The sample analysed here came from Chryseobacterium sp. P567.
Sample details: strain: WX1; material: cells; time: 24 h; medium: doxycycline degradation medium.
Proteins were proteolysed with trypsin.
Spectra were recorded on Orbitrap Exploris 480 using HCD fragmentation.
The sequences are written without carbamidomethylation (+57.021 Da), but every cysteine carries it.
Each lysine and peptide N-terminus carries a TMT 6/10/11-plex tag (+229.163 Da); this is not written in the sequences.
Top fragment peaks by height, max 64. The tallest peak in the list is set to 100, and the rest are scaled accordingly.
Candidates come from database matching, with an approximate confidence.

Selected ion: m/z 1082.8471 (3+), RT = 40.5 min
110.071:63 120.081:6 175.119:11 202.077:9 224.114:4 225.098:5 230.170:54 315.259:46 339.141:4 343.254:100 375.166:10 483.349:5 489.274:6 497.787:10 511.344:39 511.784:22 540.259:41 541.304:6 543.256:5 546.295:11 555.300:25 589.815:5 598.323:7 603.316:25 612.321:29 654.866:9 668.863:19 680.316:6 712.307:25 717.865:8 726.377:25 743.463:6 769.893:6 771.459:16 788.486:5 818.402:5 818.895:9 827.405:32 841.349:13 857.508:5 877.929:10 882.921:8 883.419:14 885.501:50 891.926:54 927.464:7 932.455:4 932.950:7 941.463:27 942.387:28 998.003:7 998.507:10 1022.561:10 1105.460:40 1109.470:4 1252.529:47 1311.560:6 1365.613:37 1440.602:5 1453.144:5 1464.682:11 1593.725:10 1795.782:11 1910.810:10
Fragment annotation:
- imm H, 110.07
- imm F, 120.08
- y(1), 175.12
- internal HS, 225.10
- cleaved tag, 230.17
- a(1), 315.26
- internal NHS, 339.14
- b(1), 343.25
- internal PYN, 375.17
- a(3), 483.35
- internal EVLF, 489.27
- b(3), 511.34
- b(7)^2, 511.78
- y(4), 540.26
- internal PAPYN, 543.26
- b(8)-H2O^2, 546.30
- b(8)^2, 555.30
- b(9)-H2O^2, 603.32
- b(9)^2, 612.32
- b(10)^2, 668.86
- internal PAPYNH, 680.32
- y(6), 712.31
- b(11)-NH3^2, 717.87
- b(11)^2, 726.38
- a(5), 743.46
- b(12)^2, 769.89
- b(5), 771.46
- b(13)-H2O^2, 818.40
- b(13)-NH3^2, 818.90
- b(13)^2, 827.41
- y(7), 841.35
- a(6), 857.51
- b(14)-H2O^2, 882.92
- b(14)-NH3^2, 883.42
- b(6), 885.50
- b(14)^2, 891.93
- b(15)-H2O^2, 932.46
- b(15)-NH3^2, 932.95
- b(15)^2, 941.46
- b(16)^2, 998.00
- b(16)^2 iso1, 998.51
- b(7), 1022.56
- y(9), 1105.46
- y(10), 1252.53
- y(22)-NH3^2, 1311.56
- y(11), 1365.61
- y(12), 1464.68
- y(13), 1593.73
- y(15), 1795.78
- y(16), 1910.81
First choice: IPAPYNHSNIDSDEVLFYTEGDFMSR 0.99
Modified residues: only the fixed ones
Calculated monoisotopic mass: 3245.5178 Da
Share of listed intensity explained: 90%
Bond coverage: 19 of 25
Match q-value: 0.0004
Neutral mass: 3245.519 Da
Specificity: one end was not made by the enzyme